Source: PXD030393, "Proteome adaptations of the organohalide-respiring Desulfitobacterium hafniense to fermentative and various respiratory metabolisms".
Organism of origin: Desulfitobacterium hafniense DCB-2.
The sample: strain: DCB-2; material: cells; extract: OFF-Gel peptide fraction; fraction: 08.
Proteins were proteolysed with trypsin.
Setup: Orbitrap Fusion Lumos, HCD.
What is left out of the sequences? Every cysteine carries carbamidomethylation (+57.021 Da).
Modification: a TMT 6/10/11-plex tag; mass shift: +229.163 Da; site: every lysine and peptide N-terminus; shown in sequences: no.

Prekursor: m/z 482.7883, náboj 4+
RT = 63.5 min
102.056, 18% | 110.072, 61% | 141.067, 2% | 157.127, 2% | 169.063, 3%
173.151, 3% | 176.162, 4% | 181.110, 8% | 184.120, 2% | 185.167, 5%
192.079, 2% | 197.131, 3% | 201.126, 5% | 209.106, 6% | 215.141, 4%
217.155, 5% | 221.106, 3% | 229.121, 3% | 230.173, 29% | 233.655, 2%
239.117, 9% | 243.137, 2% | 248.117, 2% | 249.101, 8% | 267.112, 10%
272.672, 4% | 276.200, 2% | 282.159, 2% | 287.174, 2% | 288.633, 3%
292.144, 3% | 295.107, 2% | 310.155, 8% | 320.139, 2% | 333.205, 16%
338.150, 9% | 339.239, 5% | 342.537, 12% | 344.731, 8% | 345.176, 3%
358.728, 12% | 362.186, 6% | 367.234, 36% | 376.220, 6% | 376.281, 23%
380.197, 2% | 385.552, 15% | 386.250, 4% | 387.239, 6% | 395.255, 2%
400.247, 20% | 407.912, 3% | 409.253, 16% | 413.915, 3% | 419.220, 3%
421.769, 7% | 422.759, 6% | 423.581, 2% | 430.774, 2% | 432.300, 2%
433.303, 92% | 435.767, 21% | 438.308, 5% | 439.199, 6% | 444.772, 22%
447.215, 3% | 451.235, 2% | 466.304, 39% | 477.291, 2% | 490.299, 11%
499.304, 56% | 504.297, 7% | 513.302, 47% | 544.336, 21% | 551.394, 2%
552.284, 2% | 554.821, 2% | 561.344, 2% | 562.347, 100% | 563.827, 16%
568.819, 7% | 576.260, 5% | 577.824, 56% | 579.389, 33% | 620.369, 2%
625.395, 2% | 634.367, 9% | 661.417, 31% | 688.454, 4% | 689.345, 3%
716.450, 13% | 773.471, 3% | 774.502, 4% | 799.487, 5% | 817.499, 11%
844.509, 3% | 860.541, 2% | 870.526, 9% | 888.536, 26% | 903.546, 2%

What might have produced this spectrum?
HVLHTAHELVEGK
Probability correct: 0.99

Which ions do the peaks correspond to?
102.056 Imm-E
110.072 Imm-H
181.110 internal AH-CO
184.120 b1²⁺
201.126 internal VE-CO
209.106 internal AH
215.141 internal EL-CO
217.155 y2²⁺
221.106 internal HT-H2O
229.121 internal VE
230.173 whole tag
233.655 b2²⁺
239.117 internal HT
243.137 internal EL
249.101 internal HE-H2O
267.112 internal HE
272.672 y3-H2O²⁺
292.144 internal HTA-H2O
310.155 internal HTA
320.139 internal AHE-H2O
338.150 internal AHE
339.239 a1
342.537 b7³⁺
358.728 b4²⁺
362.186 internal HEL-H2O
367.234 b1
376.281 y1
380.197 internal HEL
385.552 b8³⁺
400.247 b5-H2O²⁺
409.253 b5²⁺
433.303 y2
435.767 b6-H2O²⁺
438.308 a2
439.199 internal TAHE
444.772 b6²⁺
447.215 internal HTAH
451.235 internal AHEL
466.304 b2
504.297 b7-H2O²⁺
513.302 b7²⁺
544.336 y3-H2O
551.394 a3
562.347 y3
568.819 b8-H2O²⁺
577.824 b8²⁺
579.389 b3
634.367 b9²⁺
661.417 y4
688.454 a4
716.450 b4
774.502 y5
799.487 b5-H2O
817.499 b5
860.541 a6
870.526 b6-H2O
888.536 b6
903.546 y6

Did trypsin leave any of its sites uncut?
Count: 0.

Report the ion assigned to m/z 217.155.
m/z 217.155 is labelled y2²⁺, which refers to the last 2 residues (GK), charge 2+.

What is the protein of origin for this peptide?
Carbon monoxide dehydrogenase (Dhaf_2798, B8FXA3), residues 119 to 131.

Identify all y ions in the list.
y1, y2, y3, y4, y5 and y6.